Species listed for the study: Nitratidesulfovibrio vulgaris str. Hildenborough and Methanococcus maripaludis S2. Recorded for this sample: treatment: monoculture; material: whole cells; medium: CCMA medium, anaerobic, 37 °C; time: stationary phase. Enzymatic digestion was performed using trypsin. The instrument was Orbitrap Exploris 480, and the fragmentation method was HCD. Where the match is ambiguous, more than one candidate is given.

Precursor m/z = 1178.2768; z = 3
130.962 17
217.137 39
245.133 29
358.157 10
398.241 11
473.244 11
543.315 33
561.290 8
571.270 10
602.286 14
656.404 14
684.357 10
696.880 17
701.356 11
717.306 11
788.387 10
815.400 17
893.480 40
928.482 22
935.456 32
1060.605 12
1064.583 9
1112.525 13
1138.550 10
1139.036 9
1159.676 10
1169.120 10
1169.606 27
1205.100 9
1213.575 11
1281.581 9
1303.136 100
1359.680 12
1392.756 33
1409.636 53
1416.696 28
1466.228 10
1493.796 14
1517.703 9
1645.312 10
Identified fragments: 217.137 (a2); 245.133 (b2); 473.244 (b4); 543.315 (y5); 602.286 (b5); 656.404 (y6); 696.880 (y14²⁺); 701.356 (b6); 815.400 (b7); 928.482 (b8); 935.456 (b16²⁺); 1205.100 (y23²⁺); 1392.756 (y14); 1493.796 (y15)
Candidates, best first:
1. MILDEVNIPVYAQHMDAVTPGSSTGHILPDALK	0.90
Modified residues: none
Formula: C156H250N40O49S2
Theoretical neutral mass: 3531.7742 Da
Error: +9.7 ppm
Explained intensity: 39%
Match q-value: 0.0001
From protein: Triosephosphate isomerase (tpiA, Q6LZE2)
Position in protein: 1-33
Organism: Methanococcus maripaludis
Observed mass: 3531.809 Da